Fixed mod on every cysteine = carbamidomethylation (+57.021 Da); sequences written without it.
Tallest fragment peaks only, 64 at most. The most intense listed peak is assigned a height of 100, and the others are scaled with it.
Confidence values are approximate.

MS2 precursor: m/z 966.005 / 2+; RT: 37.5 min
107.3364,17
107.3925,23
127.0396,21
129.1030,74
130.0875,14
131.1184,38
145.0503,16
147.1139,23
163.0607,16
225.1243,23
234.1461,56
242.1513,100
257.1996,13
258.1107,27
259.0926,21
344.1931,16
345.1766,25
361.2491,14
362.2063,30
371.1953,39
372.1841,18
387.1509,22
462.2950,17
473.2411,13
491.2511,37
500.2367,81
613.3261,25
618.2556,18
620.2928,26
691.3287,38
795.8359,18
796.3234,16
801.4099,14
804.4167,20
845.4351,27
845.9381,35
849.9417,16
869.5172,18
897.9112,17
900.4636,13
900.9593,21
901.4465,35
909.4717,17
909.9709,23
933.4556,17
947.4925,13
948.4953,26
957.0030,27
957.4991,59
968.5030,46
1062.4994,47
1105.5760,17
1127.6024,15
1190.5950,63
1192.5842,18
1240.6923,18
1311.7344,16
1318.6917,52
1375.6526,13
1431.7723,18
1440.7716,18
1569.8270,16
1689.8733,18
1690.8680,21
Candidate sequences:
1. IQEEIKKEELAEEQSK [confident, 99%]
PTMs: none; Formula: C82H139N21O32; Calculated mass: 1929.9895 Da; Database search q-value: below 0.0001; Protein match: DUF1682 family protein (CAALFM_C207010WA, A0A1D8PHU4); Stretches of unproven order: none
Annotation: 129.1030 is y1-H2O | 130.0875 is y1-NH3 | 147.1139 is y1 | 225.1243 is b2-NH3 | 234.1461 is y2 | 242.1513 is b2 | 257.1996 is internal-KK | 258.1107 is internal-QE | 259.0926 is internal-EE | 344.1931 is y3-H2O | 345.1766 is y3-NH3 | 362.2063 is y3 | 371.1953 is b3 | 387.1509 is internal-QEE | 473.2411 is y4-H2O | 491.2511 is y4 | 500.2367 is b4 | 613.3261 is b5 | 620.2928 is y5 | 691.3287 is y6 | 804.4167 is y7 | 845.4351 is y14²⁺ | 845.9381 is y14²⁺ 13C | 869.5172 is b7 | 900.4636 is y15-H2O²⁺ | 900.9593 is y15-NH3²⁺ | 909.4717 is y15²⁺ | 909.9709 is y15²⁺ 13C | 933.4556 is y8 | 957.0030 is precursor-H2O²⁺ | 957.4991 is precursor-NH3²⁺ | 1062.4994 is y9 | 1127.6024 is b9 | 1190.5950 is y10 | 1240.6923 is b10 | 1311.7344 is b11 | 1318.6917 is y11 | 1431.7723 is y12 | 1440.7716 is b12 | 1569.8270 is b13 | 1689.8733 is y14 | 1690.8680 is y14 13C

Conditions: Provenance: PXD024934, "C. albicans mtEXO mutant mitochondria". In terms of species, the sample is from Candida albicans. Conditions of this sample: material: isolated mitochondria; extract: FASP trypsin digest. The peptides result from digestion with trypsin. Setup: LTQ Orbitrap Elite, HCD.